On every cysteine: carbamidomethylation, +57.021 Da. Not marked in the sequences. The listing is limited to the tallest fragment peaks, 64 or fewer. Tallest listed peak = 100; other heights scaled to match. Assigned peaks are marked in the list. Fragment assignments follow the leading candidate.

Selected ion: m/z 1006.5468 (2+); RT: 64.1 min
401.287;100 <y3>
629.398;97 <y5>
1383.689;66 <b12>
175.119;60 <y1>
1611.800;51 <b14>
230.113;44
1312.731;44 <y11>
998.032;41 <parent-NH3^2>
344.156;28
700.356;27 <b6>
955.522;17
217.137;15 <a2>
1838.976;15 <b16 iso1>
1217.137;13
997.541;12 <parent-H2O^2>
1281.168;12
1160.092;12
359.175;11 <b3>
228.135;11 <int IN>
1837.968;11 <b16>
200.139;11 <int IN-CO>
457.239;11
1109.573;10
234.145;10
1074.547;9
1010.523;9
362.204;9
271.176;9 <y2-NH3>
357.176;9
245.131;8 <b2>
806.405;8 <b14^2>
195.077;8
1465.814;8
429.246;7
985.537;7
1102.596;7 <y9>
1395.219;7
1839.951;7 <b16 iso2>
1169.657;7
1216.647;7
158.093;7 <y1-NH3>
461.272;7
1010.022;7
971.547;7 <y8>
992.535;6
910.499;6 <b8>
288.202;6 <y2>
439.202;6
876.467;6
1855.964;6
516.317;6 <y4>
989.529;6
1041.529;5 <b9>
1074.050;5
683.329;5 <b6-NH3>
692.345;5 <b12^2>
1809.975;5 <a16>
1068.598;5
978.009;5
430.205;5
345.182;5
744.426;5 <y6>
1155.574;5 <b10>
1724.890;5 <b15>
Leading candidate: MINANRPIMNLDLDLLR
ID confidence: very high, 99%
Other possibilities: n/a
Calculated mass: 2011.0707 Da | Precursor mass error: +4.2 ppm | Bonds covered: 12 of 16 | Order taken from the database: M1-I2, A4-R6, P7-I8
Probable co-eluting peptide: TQNIELTAQYQFDFGLRPSLAYVQSK, charge 3, m/z 1006.52; its peaks: 230.11 -> b2, 234.15 -> y2, 344.16 -> b3, 362.20 -> y3, 457.24 -> b4, 461.27 -> y4, 992.54 -> y9, 1465.81 -> y13, 1855.96 -> y16

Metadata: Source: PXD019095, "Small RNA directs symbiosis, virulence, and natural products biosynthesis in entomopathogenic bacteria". Sample organism: Photorhabdus laumondii. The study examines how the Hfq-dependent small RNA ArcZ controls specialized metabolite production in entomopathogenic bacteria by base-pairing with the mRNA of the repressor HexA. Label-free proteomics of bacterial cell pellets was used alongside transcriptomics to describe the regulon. The protease used was trypsin. Run on Q Exactive.